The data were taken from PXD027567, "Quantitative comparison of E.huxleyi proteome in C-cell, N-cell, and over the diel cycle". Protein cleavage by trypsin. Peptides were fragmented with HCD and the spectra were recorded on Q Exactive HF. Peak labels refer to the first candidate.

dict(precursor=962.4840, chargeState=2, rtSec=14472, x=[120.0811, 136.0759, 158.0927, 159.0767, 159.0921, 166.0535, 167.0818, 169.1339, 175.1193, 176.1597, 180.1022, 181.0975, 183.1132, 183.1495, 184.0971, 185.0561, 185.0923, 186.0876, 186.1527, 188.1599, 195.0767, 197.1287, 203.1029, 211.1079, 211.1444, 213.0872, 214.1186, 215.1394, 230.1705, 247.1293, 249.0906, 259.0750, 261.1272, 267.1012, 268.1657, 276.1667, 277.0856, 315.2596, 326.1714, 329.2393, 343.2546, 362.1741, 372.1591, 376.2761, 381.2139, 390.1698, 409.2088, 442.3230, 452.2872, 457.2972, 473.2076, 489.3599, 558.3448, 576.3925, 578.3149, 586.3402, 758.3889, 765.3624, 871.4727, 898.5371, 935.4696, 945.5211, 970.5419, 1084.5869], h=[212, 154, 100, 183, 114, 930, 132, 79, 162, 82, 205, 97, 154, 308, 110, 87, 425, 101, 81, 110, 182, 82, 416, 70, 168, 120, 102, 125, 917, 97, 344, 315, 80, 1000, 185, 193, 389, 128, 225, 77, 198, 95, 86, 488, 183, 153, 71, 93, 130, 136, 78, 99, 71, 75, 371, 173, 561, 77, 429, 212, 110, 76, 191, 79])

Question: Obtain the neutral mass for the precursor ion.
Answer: Subtract 1.00728 from the m/z and multiply the result by 2: 1922.953 Da.

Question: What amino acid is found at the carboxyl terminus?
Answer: M = methionine.

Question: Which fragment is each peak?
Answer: y1 (166.0535), y2 (267.1012), b1 (343.2546), b2 (457.2972), b3 (586.3402), b5 (758.3889), b6 (871.4727), b7 (970.5419), b8 (1084.5869), y2-CH4SO (203.1029), y2-H2O (249.0906), y3-H2O (362.1741), a1 (315.2596), a3 (558.3448), int(IM[+15.9949]E-H2O) (372.1591), int(IM[+15.9949]E) (390.1698), whole tag (230.1705)

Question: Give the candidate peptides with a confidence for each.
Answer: [+229.1629]-INEGDIVNAIM[+15.9949]ELTM[+15.9949], 0.99

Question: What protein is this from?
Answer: Nascent polypeptide-associated complex subunit alpha-like UBA domain-containing protein (EMIHUDRAFT_421007, R1DCT2), residues 139 to 153.

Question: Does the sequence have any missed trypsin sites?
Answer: Missed cleavages: none.

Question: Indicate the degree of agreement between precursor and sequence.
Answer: Computed m/z 962.4839, giving +0.1 ppm error.